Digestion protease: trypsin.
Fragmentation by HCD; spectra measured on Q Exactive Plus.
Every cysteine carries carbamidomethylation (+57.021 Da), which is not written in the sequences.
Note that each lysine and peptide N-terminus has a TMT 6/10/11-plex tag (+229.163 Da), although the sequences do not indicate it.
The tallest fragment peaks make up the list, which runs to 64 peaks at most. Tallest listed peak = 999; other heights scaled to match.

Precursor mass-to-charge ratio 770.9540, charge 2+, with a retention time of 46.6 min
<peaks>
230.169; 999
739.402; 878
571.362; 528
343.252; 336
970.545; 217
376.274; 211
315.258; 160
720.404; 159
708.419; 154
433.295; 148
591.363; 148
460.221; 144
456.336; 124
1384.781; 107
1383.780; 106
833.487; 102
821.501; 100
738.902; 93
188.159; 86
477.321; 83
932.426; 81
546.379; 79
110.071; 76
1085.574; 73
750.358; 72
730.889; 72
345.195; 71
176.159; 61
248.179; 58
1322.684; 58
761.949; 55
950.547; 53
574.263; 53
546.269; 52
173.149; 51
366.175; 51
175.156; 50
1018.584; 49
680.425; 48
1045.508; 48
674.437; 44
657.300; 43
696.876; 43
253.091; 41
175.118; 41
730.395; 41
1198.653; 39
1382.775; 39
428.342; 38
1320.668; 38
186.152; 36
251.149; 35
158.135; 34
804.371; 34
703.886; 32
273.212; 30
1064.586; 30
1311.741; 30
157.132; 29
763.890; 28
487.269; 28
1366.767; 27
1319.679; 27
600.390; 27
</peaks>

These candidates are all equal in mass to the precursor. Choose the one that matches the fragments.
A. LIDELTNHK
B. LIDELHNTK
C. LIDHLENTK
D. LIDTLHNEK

Choose C, LIDHLENTK. Ion matches (b and y): 7 for A, 11 for B, 15 for C and 7 for D.

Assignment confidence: 99%
Fragment matches:
mz,ion
376.274,y1
477.321,y2
591.363,y3
720.404,y4
833.487,y5
970.545,y6
1085.574,y7
1198.653,y8
343.252,b1
456.336,b2
571.362,b3
708.419,b4
821.501,b5
950.547,b6
1064.586,b7
315.258,a1
428.342,a2
680.425,a4
761.949,precursor-18^2
366.175,int IDH
110.071,imm(H)
230.169,cleaved tag